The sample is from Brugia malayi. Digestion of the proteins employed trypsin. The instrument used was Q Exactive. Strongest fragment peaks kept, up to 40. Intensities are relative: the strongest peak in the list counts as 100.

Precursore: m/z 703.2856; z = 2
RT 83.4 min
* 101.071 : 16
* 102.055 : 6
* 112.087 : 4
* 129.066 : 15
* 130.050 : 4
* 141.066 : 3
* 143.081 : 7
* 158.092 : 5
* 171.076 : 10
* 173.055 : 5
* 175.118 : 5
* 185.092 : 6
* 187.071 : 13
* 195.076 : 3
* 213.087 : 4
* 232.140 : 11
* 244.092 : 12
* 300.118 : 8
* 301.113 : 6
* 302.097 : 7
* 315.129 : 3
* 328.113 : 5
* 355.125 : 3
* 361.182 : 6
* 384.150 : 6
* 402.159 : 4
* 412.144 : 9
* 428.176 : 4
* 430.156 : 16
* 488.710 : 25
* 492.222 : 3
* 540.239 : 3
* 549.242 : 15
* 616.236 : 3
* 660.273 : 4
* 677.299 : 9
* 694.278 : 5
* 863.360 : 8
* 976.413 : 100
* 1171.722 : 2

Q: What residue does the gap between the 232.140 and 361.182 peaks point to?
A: Gap: 129.042 | Match: glutamate (E) | Residue mass: 129.043

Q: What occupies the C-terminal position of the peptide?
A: That is arginine (R).

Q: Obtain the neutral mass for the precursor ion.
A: In daltons, 1404.557, from (m/z − 1.00728) × 2.

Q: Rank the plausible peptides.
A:
- GADGEP(+15.99)GEQGMEGR 0.99

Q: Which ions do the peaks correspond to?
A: 101.071 [a2]; 102.055 [imm. E]; 112.087 [imm. R-NH3]; 129.066 [b2]; 143.081 [int(P(+15.99)G-CO)]; 158.092 [y1-NH3]; 171.076 [int(P(+15.99)G)]; 173.055 [int(DG)]; 175.118 [y1]; 187.071 [int(AD)]; 232.140 [y2]; 244.092 [b3]; 300.118 [int(GEP(+15.99))]; 301.113 [b4]; 302.097 [int(DGE)]; 315.129 [int(GEQ)]; 361.182 [y3]; 402.159 [a5]; 412.144 [b5-H2O]; 428.176 [int(P(+15.99)GEQ)]; 430.156 [b5]; 488.710 [y9++]; 492.222 [y4]; 549.242 [y5]; 616.236 [int(P(+15.99)GEQGM)]; 660.273 [y6-NH3]; 677.299 [y6]; 694.278 [precursor-H2O++]; 863.360 [y8]; 976.413 [y9]

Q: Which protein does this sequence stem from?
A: Bm9021 (Bm1_13015, A0A0J9XNX4), residues 235 to 248.

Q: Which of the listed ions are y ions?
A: y1, y2, y3, y4, y5, y6, y8 and y9.

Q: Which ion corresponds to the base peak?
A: The peak at m/z 976.413 is y9: the last 9 residues (PGEQGMEGR), charge 1+.